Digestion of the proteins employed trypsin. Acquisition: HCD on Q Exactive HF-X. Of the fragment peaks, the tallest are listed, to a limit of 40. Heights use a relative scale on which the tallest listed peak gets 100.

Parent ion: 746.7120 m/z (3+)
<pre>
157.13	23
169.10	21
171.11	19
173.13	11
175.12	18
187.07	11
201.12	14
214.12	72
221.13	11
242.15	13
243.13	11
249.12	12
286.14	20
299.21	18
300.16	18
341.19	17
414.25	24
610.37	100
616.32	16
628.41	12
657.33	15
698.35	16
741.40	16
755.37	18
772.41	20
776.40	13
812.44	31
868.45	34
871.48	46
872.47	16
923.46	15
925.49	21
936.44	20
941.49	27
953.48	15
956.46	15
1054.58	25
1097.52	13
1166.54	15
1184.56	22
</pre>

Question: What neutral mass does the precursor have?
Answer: Computed: 2237.114 Da. Method: (m/z − 1.00728) × 3.

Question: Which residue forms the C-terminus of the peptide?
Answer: R (arginine).

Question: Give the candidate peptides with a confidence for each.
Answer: [+42.0106]-AARDELGLGGDSLEAMPVPAAR
Chance of being right: 99%

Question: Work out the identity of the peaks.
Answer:
169.10 → internal-PA
171.11 → internal-LG
173.13 → internal-SL-28
175.12 → y1
201.12 → internal-SL
243.13 → internal-EL
300.16 → internal-ELG
341.19 → b3
414.25 → y4
610.37 → y6
657.33 → y13(2+)
698.35 → b6
741.40 → y7
755.37 → b7
812.44 → y8
868.45 → b8
923.46 → y9-18
925.49 → b9
941.49 → y9
1054.58 → y10
1097.52 → b11
1166.54 → b12-18
1184.56 → b12

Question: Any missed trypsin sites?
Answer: The missed-cleavage count is 1, with no cut after R3.

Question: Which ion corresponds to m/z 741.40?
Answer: m/z 741.40: y7, the last 7 residues (MPVPAAR), charge 1+.